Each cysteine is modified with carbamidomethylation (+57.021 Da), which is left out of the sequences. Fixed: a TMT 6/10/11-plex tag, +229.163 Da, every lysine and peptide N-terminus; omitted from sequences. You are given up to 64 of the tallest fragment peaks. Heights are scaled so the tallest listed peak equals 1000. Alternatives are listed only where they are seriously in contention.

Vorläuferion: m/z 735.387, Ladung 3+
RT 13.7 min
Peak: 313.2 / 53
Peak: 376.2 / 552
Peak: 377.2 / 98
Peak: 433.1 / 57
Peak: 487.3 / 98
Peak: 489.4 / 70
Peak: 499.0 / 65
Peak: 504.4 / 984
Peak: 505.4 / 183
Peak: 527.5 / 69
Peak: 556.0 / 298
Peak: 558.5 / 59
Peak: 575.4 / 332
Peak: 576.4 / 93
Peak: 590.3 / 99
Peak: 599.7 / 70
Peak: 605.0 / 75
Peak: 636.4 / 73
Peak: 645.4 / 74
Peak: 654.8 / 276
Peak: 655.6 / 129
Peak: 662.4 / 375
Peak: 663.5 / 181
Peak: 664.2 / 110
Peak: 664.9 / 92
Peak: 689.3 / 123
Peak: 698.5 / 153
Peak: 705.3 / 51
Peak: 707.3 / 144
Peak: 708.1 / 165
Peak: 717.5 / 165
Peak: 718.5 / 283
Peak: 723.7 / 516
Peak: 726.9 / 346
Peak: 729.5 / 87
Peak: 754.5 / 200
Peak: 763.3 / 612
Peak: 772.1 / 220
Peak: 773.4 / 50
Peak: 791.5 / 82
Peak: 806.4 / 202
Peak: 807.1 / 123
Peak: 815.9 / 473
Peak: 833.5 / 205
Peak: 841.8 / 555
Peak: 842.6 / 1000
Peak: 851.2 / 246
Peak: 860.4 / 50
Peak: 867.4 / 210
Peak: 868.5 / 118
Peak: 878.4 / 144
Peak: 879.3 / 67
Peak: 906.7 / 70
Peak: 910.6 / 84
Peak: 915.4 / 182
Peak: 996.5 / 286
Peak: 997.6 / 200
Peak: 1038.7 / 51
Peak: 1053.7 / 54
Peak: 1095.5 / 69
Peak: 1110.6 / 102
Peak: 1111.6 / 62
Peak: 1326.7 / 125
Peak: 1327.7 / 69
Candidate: PGEQILEGGSESESAQK, 99%
Theoretical neutral mass: 2203.1374 Da
Matched intensity: 63%
Bond coverage: 11 of 16
Protein: Transport and Golgi organization protein 1 homolog (MIA3, Q5JRA6)
Residues: 545-561
Neutral mass: 2203.139 Da
What each peak is: y1 (376.2) | y1 iso1 (377.2) | y2-NH3 (487.3) | y2 (504.4) | y2 iso1 (505.4) | b8(2+) (527.5) | b9(2+) (556.0) | y3 (575.4) | b10-H2O(2+) (590.3) | y10(2+) (605.0) | y4-NH3 (645.4) | b11-H2O(2+) (654.8) | y4 (662.4) | y4 iso1 (663.5) | b11(2+) (664.2) | b12-H2O(2+) (698.5) | b12(2+) (707.3) | prec-H2O(3+) (729.5) | b5 (754.5) | b13(2+) (772.1) | y5 (791.5) | b14-H2O(2+) (806.4) | b14(2+) (815.9) | b15-H2O(2+) (841.8) | b15(2+) (851.2) | y6-H2O (860.4) | b6 (867.4) | b6 iso1 (868.5) | y6 (878.4) | y6 iso1 (879.3) | b16(2+) (915.4) | b7 (996.5) | b7 iso1 (997.6) | b8 (1053.7) | b9 (1110.6) | b9 iso1 (1111.6) | b11 (1326.7) | b11 iso1 (1327.7)

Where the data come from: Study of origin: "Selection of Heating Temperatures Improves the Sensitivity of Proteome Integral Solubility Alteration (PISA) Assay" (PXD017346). Organism of origin: Homo sapiens. The study evaluates how the choice of heating temperatures affects the sensitivity of the proteome integral solubility alteration (PISA) thermal shift assay. Human cell line lysate was treated with a ligand (here 10 mM NAD) or control, heated at selected temperatures (52 and 54 °C), and the soluble fractions were compared by TMT-based quantitative proteomics. Experimental condition: material: cell line lysate. Protease used: trypsin. Setup: Orbitrap Fusion, CID. Fragment tolerance: 0.5 m/z.